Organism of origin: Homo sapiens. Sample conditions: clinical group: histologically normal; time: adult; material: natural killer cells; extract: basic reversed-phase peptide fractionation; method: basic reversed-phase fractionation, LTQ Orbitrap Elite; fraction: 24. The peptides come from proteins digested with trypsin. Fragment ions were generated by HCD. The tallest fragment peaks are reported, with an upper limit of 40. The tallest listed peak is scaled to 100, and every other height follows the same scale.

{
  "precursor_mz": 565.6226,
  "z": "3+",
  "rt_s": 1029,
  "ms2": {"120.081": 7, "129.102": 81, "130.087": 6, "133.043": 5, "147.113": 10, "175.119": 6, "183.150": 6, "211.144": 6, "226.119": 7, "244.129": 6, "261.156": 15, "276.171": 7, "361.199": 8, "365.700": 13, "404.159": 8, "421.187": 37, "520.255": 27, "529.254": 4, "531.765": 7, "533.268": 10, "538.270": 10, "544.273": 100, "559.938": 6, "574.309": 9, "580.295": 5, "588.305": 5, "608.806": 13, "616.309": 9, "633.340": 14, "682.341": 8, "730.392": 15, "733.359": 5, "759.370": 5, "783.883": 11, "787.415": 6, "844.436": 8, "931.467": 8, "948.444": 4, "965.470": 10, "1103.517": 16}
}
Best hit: KTSFKGDSGGPLVC(cam)NK
Confidence in the match: firm
Other candidates: none in contention
Elemental formula: C72H119N21O24S | Calculated monoisotopic mass: 1693.8458 Da | Precursor error: +0.1 ppm | Explained intensity: 65% | From protein: Granzyme B (GZMB, P10144) | Location: 196-211 | Neutral mass: 1693.846 Da | Residues whose order the peaks leave open: S3-F4, G6-D7
Peak labels: 147.113 y_1, 261.156 y_2, 421.187 y_3, 520.255 y_4, 633.340 y_5, 730.392 y_6, 365.700 y_6^2, 787.415 y_7, 844.436 y_8, 931.467 y_9, 1103.517 y_11, 616.309 y_12^2, 733.359 y_14^2, 783.883 y_15^2, 965.470 b_10, 531.765 b_11^2, 588.305 b_12^2, 129.102 y_1-H2O, 130.087 y_1-NH3, 244.129 y_2-NH3, 404.159 y_3-NH3, 948.444 b_10-NH3, 183.150 internal-PL-CO, 211.144 internal-PL, 276.171 internal-FK, 120.081 immonium F, 133.043 immonium C(cam)